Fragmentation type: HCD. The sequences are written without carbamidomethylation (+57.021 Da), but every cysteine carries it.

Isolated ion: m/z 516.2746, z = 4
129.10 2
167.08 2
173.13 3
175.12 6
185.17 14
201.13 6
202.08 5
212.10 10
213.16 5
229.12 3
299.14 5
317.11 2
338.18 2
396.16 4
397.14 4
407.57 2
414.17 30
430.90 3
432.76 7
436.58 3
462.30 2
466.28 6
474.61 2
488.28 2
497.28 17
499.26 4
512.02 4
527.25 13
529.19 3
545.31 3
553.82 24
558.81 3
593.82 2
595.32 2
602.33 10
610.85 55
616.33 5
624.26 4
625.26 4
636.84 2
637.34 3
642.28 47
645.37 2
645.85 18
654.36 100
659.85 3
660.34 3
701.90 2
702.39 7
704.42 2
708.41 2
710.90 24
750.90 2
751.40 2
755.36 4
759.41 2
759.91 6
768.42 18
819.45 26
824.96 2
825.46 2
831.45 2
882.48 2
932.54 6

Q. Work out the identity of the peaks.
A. 175.12 [y1+], 338.18 [y2+], 466.28 [y3+], 595.32 [y4+], 708.41 [y5+], 432.76 [y6++], 497.28 [y7++], 553.82 [y8++], 610.85 [y9++], 407.57 [y9+++], 654.36 [y10++], 436.58 [y10+++], 710.90 [y11++], 768.42 [y12++], 824.96 [y13++], 882.48 [y14++], 212.10 [b2+], 299.14 [b3+], 414.17 [b4+], 527.25 [b5+], 642.28 [b6+], 755.36 [b7+], 488.28 [y7-H2O++], 545.31 [y8-NH3++], 602.33 [y9-NH3++], 645.85 [y10-NH3++], 701.90 [y11-H2O++], 702.39 [y11-NH3++], 759.41 [y12-H2O++], 759.91 [y12-NH3++], 396.16 [b4-H2O+], 397.14 [b4-NH3+], 624.26 [b6-H2O+], 625.26 [b6-NH3+], 499.26 [a5+], 512.02 [parent-NH3++++], 173.13 [internal LS-CO], 201.13 [internal LS], 202.08 [internal NS], 229.12 [internal DI], 317.11 [internal NSD], 825.46 [y13++ isotope]

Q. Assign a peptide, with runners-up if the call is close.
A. PNSDIDLSNLERLEKYR
Confidence: confident